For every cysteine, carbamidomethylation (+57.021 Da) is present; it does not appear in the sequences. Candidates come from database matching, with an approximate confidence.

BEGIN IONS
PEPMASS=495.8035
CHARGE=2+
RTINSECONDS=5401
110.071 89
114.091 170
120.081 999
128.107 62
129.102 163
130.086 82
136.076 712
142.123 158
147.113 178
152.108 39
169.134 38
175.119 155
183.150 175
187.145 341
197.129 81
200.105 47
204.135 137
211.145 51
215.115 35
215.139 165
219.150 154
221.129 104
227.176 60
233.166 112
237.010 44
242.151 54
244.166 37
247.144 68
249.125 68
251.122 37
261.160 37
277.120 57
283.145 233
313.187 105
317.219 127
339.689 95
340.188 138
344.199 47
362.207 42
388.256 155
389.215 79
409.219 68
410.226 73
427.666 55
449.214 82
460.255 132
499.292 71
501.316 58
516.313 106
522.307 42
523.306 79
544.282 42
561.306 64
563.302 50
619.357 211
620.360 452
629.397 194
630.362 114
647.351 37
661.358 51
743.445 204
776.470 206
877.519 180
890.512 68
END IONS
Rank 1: ITFLQAIGK
Est. probability: 99%
Other contenders: -
Modified residues: none | Elemental formula: C47H79N11O12 | Calculated monoisotopic mass: 989.5910 Da | Precursor mass error: +1.5 ppm | Bond coverage: 8 of 8 | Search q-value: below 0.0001 | Protein match: Solute carrier family 12 member 8 (101737594, A0A8R1WMM4) | Location: 596-604 | Protein's organism: Bombyx mori | Observed mass: 989.592 Da | Order not fixed by the main ion series: none
Fragment annotation: 120.081 is imm(F), 187.145 is a2, 776.470 is y7, 629.397 is y6, 877.519 is y8, 147.113 is y1, 215.139 is b2, 129.102 is y1-H2O, 388.256 is y4, 204.135 is y2, 460.255 is internal FLQA, 317.219 is y3, 516.313 is y5, 313.187 is internal LQA, 130.086 is y1-NH3, 197.129 is b2-H2O, 499.292 is y5-NH3, 242.151 is internal AIG, 344.199 is b3-H2O, 362.207 is b3

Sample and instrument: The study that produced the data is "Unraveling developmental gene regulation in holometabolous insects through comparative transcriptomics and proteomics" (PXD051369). The sample was prepared from Bombyx mori. Recorded for this sample: material: whole animal; time: pupa, day 3 post-pupation; stage: pupa. Proteins were subjected to digestion with trypsin. Mass spectrometer: Orbitrap Exploris 480. Fragmentation method: HCD.